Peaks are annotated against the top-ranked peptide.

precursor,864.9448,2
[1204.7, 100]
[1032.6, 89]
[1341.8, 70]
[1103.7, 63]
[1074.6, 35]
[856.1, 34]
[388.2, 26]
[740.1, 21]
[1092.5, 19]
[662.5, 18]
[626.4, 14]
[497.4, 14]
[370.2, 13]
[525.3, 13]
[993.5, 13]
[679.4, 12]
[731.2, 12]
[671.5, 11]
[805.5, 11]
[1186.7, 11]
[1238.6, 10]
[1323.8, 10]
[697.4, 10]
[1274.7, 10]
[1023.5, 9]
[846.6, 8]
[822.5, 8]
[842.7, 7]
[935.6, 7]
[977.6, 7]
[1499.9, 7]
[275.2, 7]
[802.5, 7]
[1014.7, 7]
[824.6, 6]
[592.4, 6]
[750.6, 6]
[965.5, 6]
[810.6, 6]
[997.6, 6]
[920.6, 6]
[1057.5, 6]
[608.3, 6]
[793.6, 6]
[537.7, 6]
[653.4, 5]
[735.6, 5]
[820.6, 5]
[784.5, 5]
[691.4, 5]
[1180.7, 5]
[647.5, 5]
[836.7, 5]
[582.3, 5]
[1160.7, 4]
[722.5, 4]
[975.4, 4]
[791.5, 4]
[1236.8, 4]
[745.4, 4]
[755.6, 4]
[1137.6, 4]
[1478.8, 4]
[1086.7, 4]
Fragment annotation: b3-H2O 370.2, b3 388.2, a4 497.4, b4 525.3, b5-H2O 608.3, b5 626.4, y12-H2O 2+ 662.5, y12 2+ 671.5, b6-H2O 679.4, b6 697.4, y13-H2O 2+ 731.2, y6 735.6, y13 2+ 740.1, y7-NH3 805.5, y7 822.5, parent-H2O 2+ 856.1, y8 935.6, y9-H2O 1014.7, y9 1032.6, y10-NH3 1086.7, y10 1103.7, y11-H2O 1186.7, y11 1204.7, y12-H2O 1323.8, y12 1341.8, y13 1478.8
Top candidate: SYHHTAPISNVYALR (0.99)
PTMs: none
Monoisotopic mass: 1727.8744 Da
Cleavages seen: 8 of 14
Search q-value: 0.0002
Order not fixed by the main ion series: S1-Y2, N10-R15

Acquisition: The sample was digested using trypsin. The spectra were recorded on Orbitrap Fusion Lumos. Expect fragment mass errors of up to 0.5 m/z.